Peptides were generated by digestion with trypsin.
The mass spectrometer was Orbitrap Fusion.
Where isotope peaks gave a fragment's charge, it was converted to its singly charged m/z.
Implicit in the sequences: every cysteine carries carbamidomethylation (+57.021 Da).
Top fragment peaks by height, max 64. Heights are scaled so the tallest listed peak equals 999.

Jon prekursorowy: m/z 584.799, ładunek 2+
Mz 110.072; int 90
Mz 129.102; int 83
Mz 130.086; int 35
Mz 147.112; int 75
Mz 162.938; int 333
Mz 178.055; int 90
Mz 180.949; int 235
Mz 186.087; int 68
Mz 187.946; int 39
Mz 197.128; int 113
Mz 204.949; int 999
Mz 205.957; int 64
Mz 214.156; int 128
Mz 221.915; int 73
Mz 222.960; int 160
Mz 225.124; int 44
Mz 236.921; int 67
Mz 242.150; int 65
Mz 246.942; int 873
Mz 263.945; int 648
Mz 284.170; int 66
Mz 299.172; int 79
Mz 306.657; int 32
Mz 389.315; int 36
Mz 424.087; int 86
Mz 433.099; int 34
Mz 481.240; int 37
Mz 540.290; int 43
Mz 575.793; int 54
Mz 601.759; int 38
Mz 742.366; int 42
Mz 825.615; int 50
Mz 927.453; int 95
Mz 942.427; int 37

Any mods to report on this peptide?
No modification to report.

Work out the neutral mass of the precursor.
Neutral mass = 2 × (m/z − 1.00728) = 1167.583 Da.

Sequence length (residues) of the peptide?
A total of 10 residues.

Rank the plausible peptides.
QLGQAMQQHK
Probability: 99%

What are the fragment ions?
214.156 (a2+); 927.453 (y8+); 110.072 (immonium H); 129.102 (y1-H2O+); 299.172 (b3+); 147.112 (y1+); 284.170 (y2+); 242.150 (b2+); 575.793 (p-H2O++); 225.124 (b2-NH3+); 540.290 (y4+); 742.366 (y6+); 481.240 (b5-NH3+); 130.086 (y1-NH3+)

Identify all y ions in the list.
y1, y2, y4, y6 and y8.

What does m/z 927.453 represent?
That peak, m/z 927.453, is y8+: the last 8 residues (GQAMQQHK), charge 1+.

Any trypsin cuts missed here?
No, none.

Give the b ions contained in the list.
b2 and b3.